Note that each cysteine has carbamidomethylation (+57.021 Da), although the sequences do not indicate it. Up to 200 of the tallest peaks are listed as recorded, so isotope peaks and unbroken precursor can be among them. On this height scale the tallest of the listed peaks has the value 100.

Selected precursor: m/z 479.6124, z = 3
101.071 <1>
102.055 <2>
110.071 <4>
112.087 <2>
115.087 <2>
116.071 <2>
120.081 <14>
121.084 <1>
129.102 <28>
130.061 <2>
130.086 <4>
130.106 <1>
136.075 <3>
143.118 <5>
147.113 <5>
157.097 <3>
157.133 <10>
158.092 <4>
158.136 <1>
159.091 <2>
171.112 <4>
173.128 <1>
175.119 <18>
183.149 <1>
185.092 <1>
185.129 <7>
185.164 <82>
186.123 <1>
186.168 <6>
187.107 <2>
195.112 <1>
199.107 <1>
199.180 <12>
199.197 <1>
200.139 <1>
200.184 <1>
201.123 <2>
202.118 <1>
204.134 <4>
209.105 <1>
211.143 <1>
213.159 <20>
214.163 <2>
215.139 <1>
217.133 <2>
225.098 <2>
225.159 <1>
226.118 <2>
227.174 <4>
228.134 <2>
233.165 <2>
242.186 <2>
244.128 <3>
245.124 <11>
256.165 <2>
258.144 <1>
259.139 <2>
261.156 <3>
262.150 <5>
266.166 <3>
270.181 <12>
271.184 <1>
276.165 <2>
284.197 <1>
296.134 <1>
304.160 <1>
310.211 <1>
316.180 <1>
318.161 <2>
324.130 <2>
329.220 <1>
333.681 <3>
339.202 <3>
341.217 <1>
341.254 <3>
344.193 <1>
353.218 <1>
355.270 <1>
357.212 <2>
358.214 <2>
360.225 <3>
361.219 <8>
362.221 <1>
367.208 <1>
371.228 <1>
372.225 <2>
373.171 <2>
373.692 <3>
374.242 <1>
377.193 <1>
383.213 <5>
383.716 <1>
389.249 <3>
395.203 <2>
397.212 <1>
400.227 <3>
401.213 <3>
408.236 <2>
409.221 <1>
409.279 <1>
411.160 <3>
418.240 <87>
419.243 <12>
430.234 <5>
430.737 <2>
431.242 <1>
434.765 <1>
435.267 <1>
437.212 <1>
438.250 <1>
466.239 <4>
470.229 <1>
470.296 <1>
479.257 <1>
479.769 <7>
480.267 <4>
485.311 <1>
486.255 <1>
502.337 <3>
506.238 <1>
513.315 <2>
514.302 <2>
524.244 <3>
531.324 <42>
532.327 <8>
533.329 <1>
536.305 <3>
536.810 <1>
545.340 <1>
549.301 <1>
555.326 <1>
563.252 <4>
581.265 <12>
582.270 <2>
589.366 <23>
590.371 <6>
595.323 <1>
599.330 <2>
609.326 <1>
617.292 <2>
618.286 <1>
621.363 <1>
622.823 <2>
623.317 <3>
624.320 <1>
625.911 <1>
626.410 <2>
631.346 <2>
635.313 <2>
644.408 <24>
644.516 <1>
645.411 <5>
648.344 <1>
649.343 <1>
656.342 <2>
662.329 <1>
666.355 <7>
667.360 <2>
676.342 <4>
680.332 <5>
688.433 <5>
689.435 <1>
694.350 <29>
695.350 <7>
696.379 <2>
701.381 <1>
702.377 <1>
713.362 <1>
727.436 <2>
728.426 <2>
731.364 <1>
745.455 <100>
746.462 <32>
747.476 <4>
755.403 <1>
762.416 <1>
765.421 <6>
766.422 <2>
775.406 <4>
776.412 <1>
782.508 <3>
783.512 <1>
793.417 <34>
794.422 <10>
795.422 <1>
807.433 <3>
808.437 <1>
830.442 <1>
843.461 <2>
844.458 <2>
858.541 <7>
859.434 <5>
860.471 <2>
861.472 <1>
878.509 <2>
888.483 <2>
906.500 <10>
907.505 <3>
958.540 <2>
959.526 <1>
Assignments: 110.071 -> imm. H | 112.087 -> imm. R-NH3 | 129.102 -> int GV-CO | 130.106 -> int GV-CO isotope | 143.118 -> a2 | 157.097 -> int GV | 158.092 -> y1-NH3 | 171.112 -> b2 | 173.128 -> int LS-CO | 175.119 -> y1 | 185.164 -> int LV-CO | 186.168 -> int LV-CO isotope | 187.107 -> int VS | 199.180 -> int LI-CO | 200.184 -> int LI-CO isotope | 201.123 -> int LS | 209.105 -> int HA | 213.159 -> int LV | 214.163 -> int LV isotope | 225.098 -> int SH | 226.118 -> int GVS-H2O | 227.174 -> int LI | 244.128 -> int GVS | 245.124 -> y2-NH3 | 258.144 -> b3 | 262.150 -> y2 | 266.166 -> y5++ | 270.181 -> int IGV | 271.184 -> int IGV isotope | 284.197 -> int LIG | 296.134 -> int SHA | 324.130 -> int HAD | 344.193 -> y3-NH3 | 357.212 -> int IGVS | 361.219 -> y3 | 362.221 -> y3 isotope | 367.208 -> a4 | 377.193 -> b4-H2O | 395.203 -> b4 | 397.212 -> b8++ | 400.227 -> y4-H2O | 401.213 -> y4-NH3 | 409.221 -> int LSHA | 411.160 -> int SHAD | 418.240 -> y4 | 419.243 -> y4 isotope | 437.212 -> int HADL | 466.239 -> b5 | 513.315 -> y5-H2O | 514.302 -> y5-NH3 | 531.324 -> y5 | 532.327 -> y5 isotope | 533.329 -> y5 2nd isotope | 563.252 -> b6-H2O | 581.265 -> b6 | 582.270 -> b6 isotope | 644.408 -> y6 | 645.411 -> y6 isotope | 666.355 -> a7 | 667.360 -> a7 isotope | 676.342 -> b7-H2O | 694.350 -> b7 | 695.350 -> b7 isotope | 765.421 -> a8 | 766.422 -> a8 isotope | 775.406 -> b8-H2O | 776.412 -> b8-H2O isotope | 793.417 -> b8 | 794.422 -> b8 isotope | 795.422 -> b8 2nd isotope | 878.509 -> a9 | 888.483 -> b9-H2O | 906.500 -> b9 | 907.505 -> b9 isotope
Proposed sequence: GLSHADLVLIGVSR
Reliability: 99%
Mods: none | Chemical formula: C63H109N19O19 | Monoisotopic mass: 1435.8147 Da | Error: +0.5 ppm | Share of listed intensity explained: 60% | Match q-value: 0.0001

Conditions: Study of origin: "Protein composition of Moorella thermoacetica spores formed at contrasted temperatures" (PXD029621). In terms of species, the sample is from Moorella thermoacetica ATCC 39073. Proteolysis: trypsin. Instrument used: Exactive Plus. Fragmentation used: HCD.